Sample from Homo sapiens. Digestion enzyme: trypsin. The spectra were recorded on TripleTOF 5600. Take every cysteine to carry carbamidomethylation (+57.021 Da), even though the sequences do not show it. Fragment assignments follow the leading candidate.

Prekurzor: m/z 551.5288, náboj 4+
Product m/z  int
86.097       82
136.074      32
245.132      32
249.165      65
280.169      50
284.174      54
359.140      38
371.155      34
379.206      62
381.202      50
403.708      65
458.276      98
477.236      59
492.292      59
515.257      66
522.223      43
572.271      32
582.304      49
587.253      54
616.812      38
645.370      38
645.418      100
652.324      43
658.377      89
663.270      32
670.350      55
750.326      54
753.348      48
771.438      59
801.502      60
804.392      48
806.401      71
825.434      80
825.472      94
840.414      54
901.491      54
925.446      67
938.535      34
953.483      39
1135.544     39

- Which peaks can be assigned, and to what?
  379.206,y3 +FGR
492.292,y4 +L
652.324,y5 +C
840.414,y7 +ST
953.483,y8 +L
515.257,b5
572.271,b6 +G
806.401,b8 +PH
477.236,b9^2+ +F
582.304,b11^2+ +PL
616.812,b12-H2O^2+
86.097,imm(L/I)

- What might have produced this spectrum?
  RSGVDGPHFPLSLSTCLFGR, probability 99%

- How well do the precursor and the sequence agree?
  The calculated value is m/z 551.5324, and the resulting error is -6.5 ppm.